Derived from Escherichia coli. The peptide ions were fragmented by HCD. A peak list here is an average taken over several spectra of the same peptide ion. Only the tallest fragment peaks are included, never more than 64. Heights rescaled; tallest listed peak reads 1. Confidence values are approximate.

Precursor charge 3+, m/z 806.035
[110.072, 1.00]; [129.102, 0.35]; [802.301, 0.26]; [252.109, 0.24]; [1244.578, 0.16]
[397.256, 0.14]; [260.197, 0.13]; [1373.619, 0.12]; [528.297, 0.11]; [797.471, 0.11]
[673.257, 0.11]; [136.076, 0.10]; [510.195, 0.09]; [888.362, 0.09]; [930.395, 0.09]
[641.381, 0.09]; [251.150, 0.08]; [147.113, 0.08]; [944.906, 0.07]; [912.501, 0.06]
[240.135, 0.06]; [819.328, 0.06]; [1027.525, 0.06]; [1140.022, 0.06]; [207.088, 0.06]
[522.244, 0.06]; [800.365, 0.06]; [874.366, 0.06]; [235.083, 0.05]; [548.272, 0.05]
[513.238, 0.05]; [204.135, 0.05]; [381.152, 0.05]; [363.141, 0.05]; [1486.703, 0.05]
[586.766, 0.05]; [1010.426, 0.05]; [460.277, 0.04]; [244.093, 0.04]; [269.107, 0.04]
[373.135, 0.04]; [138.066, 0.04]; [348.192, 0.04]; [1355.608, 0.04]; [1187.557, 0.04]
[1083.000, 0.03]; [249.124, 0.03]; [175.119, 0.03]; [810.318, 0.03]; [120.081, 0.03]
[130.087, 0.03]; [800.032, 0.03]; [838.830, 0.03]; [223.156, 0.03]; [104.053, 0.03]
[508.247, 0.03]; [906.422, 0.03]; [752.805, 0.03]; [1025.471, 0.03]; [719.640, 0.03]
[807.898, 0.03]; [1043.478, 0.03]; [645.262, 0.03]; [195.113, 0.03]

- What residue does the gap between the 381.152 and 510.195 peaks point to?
  Delta = 129.043; match: glutamate (E) (residue mass 129.043).

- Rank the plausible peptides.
  HNEEYEKIEGC[Carbamidomethyl]DDGVIMHLK
Chance of being right: 99%

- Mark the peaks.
    104.053 imm(M)
  110.072 imm(H)
  129.102 y1-H2O
  130.087 y1-NH3
  136.076 imm(Y)
  147.113 y1
  223.156 int. HL-CO
  235.083 b2-NH3
  244.093 int. NE
  251.150 int. HL
  252.109 b2
  260.197 y2
  269.107 int. MH
  363.141 b3-H2O
  373.135 int. NEE
  381.152 b3
  397.256 y3
  510.195 b4
  513.238 b8-H2O(2+)
  522.244 b8(2+)
  528.297 y4
  586.766 b9(2+)
  641.381 y5
  645.262 a5
  673.257 b5
  752.805 b12(2+)
  797.471 y7
  800.032 precursor-H2O(3+)
  800.365 precursor-NH3(3+)
  802.301 b6
  807.898 y14(2+)
  810.318 b13(2+)
  838.830 b14(2+)
  888.362 b15(2+)
  912.501 y8
  930.395 b7
  944.906 b16(2+)
  1010.426 b17(2+)
  1025.471 b8-H2O
  1027.525 y9
  1043.478 b8
  1083.000 y18(2+)
  1140.022 y19(2+)
  1187.557 y10
  1244.578 y11
  1355.608 y12-H2O
  1373.619 y12
  1486.703 y13